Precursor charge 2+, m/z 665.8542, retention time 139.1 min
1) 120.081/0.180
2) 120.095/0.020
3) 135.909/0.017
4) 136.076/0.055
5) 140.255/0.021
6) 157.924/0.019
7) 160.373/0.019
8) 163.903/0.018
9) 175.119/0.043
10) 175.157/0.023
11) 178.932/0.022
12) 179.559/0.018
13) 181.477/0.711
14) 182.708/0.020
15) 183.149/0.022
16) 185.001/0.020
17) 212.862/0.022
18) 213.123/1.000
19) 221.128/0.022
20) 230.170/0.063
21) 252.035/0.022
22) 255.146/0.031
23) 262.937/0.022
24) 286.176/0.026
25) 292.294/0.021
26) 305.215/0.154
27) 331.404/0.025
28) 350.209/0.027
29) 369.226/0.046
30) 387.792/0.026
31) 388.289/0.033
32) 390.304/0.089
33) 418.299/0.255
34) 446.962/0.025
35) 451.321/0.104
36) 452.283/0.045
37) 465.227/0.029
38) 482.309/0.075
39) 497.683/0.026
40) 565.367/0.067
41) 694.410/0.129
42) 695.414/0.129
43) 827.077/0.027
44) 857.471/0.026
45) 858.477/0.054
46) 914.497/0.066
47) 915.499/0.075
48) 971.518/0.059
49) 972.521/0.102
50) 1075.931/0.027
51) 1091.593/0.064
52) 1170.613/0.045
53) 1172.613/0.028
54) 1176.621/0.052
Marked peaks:
y2 213.123
b1 418.299
imm. F 120.081
whole tag 305.215
b3 694.410
a1 390.304
b5 13C 915.499
b2 565.367
b5 914.497
b6 971.518
imm. Y 136.076
b4 857.471
Leading candidate: (tmtpro)-LFEYGGFPP (99%)
PTMs: a TMTpro tag on the N-terminus | Share of listed intensity explained: 49% | Cleavages seen: 7 of 8 | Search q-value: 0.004 | Observed mass: 1329.694 Da | Specificity: one end was not made by the enzyme | Order not shown by the fragments: none

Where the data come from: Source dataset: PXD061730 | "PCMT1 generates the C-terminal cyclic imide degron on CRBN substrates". Species listed for the study: Homo sapiens and Mus musculus. Sample conditions: run type: fraction series; material: hippocampus; tmt channels: wild type and Crbn knockout mice (4 each); fraction: 4. The enzyme used for digestion was trypsin. The instrument was Orbitrap Eclipse, and the fragmentation method was HCD.